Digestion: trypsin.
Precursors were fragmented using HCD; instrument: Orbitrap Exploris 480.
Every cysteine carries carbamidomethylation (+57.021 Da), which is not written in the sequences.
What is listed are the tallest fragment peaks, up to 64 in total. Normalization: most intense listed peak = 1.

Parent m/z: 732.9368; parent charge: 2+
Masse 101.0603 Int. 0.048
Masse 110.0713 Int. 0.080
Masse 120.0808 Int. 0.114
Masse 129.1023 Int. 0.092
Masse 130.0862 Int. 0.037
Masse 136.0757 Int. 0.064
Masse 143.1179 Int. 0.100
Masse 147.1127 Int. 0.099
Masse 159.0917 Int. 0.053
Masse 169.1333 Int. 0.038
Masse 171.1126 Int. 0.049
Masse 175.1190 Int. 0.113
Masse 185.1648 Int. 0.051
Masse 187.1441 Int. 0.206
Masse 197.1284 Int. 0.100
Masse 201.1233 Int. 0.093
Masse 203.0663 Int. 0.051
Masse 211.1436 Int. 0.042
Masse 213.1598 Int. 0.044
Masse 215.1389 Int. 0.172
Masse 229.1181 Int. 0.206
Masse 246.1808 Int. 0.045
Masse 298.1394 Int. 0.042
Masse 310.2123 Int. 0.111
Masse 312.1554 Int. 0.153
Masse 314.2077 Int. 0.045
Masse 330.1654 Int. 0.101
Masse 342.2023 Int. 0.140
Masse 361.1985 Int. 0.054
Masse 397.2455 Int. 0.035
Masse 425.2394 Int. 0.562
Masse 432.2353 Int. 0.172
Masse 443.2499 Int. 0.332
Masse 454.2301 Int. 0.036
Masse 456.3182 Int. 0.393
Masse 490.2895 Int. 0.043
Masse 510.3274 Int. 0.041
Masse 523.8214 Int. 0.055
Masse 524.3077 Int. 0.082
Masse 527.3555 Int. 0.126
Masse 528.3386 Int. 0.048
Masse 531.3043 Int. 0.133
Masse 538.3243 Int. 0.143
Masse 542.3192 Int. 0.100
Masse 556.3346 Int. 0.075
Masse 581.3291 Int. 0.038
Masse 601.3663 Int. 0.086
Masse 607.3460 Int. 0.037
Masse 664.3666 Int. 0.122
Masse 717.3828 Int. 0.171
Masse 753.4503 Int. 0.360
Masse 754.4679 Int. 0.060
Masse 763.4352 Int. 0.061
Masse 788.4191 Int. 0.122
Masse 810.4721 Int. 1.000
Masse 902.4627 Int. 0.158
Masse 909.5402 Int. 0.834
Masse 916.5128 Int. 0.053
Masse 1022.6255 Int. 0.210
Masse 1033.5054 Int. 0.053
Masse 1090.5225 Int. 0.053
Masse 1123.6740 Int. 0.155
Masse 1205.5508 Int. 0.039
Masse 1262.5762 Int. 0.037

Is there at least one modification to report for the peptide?
No, none to report.

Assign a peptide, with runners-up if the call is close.
#1 IDLTIVGPEAPLVK (confident, 99%)

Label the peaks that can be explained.
y1-H2O: 129.1023
y1-NH3: 130.0862
y1: 147.1127
int IV-CO: 185.1648
int LT-CO: 187.1441
int LT-H2O: 197.1284
a2: 201.1233
int PL: 211.1436
int IV: 213.1598
int LT: 215.1389
b2: 229.1181
y2: 246.1808
int PEA: 298.1394
int PLV: 310.2123
int DLT-H2O: 312.1554
a3: 314.2077
int DLT: 330.1654
b3: 342.2023
b4-H2O: 425.2394
b4: 443.2499
y4: 456.3182
y5-NH3: 510.3274
y5: 527.3555
a5: 528.3386
b5-H2O: 538.3243
b5: 556.3346
int PEAPLV: 607.3460
y7: 753.4503
y8: 810.4721
y9: 909.5402
y10: 1022.6255
y11: 1123.6740

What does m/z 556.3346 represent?
For m/z 556.3346, the assignment is b5: the first 5 residues (IDLTI), charge 1+.

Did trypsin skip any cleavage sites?
Zero missed sites.

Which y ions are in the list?
y1, y2, y4, y5, y7, y8, y9, y10 and y11.